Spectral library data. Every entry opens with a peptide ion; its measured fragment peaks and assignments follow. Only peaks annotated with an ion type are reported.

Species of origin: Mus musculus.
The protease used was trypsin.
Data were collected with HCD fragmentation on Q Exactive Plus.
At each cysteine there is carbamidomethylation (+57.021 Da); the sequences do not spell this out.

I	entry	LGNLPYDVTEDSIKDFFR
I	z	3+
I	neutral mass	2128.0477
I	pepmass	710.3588
m/z (Th),rel. int.,assignment
285.155,999,b3
376.149,554,internal PYD
1257.608,498,y10
866.412,452,y14++
175.118,282,y1
233.128,256,internal PY-CO
370.244,254,a4
912.493,250,y7
1027.518,222,y8
1156.560,221,y9
1471.707,215,y12
469.255,214,y3
817.885,170,y13++
736.354,167,y12++
171.112,160,b2
584.281,152,y4
712.376,148,y5
261.122,127,internal PY
475.217,119,internal PYDV
1356.676,113,y11
678.840,87,y11++
1634.777,85,y13
172.071,78,internal GN
201.123,78,internal VT
629.808,75,y10++ M+1
257.160,75,a3
398.241,72,b4
629.304,61,y10++
183.112,56,internal VT-H2O
857.406,55,y14-H2O++
//
Probability: 0.99

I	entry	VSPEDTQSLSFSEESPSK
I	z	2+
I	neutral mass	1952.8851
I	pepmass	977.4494
m/z (Th),rel. int.,assignment
997.443,999,y9
1197.560,927,y11
342.128,822,internal PED
331.196,696,y3
884.897,676,y16++ M+1
884.397,521,y16++
418.229,496,y4
227.102,466,internal PE
1110.529,459,y10
1541.696,403,y14
763.344,399,y7
910.411,363,y8
199.107,335,internal PE-CO
1426.664,300,y13
571.233,300,internal PEDTQ
875.389,289,y16-H2O++
443.176,247,internal PEDT
1308.586,219,y12-NH3
547.265,178,y5
658.269,166,internal PEDTQS
676.310,138,y6
147.112,125,y1
1670.729,125,y15
429.159,68,internal SPED
234.144,60,y2
314.134,60,internal SPE
187.106,59,b2
159.112,59,a2
230.113,55,internal TQ
771.350,55,y14++
185.091,53,internal SP
//
Probability: 0.99

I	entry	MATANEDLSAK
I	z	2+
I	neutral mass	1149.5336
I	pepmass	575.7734
m/z (Th),rel. int.,assignment
86.097,999,L/I immonium
129.102,829,y1-H2O
147.112,581,y1
84.081,536,K-NH3 immonium
175.090,430,a2
104.053,398,M immonium
776.375,334,y7
203.084,295,b2
130.086,272,y1-NH3
847.415,260,y8
948.462,252,y9
201.123,228,y2-NH3
84.045,217,E-H2O immonium
102.055,165,E immonium
305.181,146,y3
1019.488,140,y10
533.293,119,y5
87.056,118,N immonium
418.263,113,y4
//
Probability: 0.99